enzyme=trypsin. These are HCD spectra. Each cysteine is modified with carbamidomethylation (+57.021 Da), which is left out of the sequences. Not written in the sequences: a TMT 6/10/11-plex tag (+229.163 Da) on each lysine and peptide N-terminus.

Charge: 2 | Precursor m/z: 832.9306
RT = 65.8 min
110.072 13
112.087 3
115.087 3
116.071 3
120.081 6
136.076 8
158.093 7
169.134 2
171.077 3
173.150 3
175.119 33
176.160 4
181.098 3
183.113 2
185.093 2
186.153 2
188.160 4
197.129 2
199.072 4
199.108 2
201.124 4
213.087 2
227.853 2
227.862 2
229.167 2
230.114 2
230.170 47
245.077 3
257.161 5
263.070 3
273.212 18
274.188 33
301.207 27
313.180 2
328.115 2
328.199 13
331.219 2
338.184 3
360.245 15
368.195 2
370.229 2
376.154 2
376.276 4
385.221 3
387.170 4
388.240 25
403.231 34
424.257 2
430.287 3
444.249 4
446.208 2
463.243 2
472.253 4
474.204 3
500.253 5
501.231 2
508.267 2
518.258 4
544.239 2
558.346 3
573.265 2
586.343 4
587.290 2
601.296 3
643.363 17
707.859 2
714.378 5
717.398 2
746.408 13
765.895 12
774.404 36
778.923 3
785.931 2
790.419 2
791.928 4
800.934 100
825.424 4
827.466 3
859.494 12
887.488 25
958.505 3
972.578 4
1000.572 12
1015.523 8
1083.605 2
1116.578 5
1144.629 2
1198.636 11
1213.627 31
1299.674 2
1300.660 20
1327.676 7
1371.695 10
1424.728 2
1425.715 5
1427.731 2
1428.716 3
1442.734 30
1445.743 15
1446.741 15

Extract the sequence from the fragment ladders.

The precursor has m/z 832.9306 and charge 2+, which gives a neutral mass of 1663.847 Da.

Beginning at water plus a proton (19.018), read the y ions from the C-terminus:
y1 175.119: +156.101 = R
y2 274.188: +99.069 = V
y3 403.231: +129.043 = E
y4 518.258: +115.027 = D
From the final y ion to the full peptide (MH+): 1146.60 = a gap of unknown composition

The b-ion series, read from the N-terminus, with a start of 1.007 (one proton):
b1 301.207: +300.200 = A with the terminal +229.16
b2 388.240: +87.033 = S
b4 586.343: +198.103 = a mass that would fit P + T
b5 643.363: +57.020 = G
b6 774.404: +131.041 = M
b7 887.488: +113.084 = L/I
b8 1000.572: +113.084 = L/I

The complement of y 518.258 lies 147.03 from b 1000.572: M(+15.99)

So far the sequence reads AS<gap 198.103>GMLLM(ox)DEVR, with masses in place of the unread parts. L = Leu or Ile.

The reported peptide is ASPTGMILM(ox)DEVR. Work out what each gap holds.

The gap of 198.103 is PT, calculated 198.100.
The peptide's calculated mass is 1663.848 Da.

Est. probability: 99%
What each peak is:
y1: 175.119
y2: 274.188
y3: 403.231
y4: 518.258
b1: 301.207
b2: 388.240
b4: 586.343
b5: 643.363
b6: 774.404
b7: 887.488
b8: 1000.572
y1-NH3: 158.093
y2-NH3: 257.161
y3-H2O: 385.221
y4-H2O: 500.253
y4-NH3: 501.231
y5-CH4SO: 601.296
y6-CH4SO: 714.378
y7-CH4SO: 827.466
y8-CH4SO: 958.505
y9-CH4SO: 1015.523
y10-CH4SO: 1116.578
y11-CH4SO: 1213.627
y12-CH4SO: 1300.660
b2-H2O: 370.229
b9-CH4SO: 1083.605
b10-CH4SO: 1198.636
b11-CH4SO: 1327.676
a1: 273.212
a2: 360.245
a4: 558.346
a6: 746.408
a7: 859.494
a8: 972.578
p-CH4SO^2: 800.934
int. LM(ox)D: 376.154
int. PTGM: 387.170
Imm-R-NH3: 112.087
intact tag: 230.170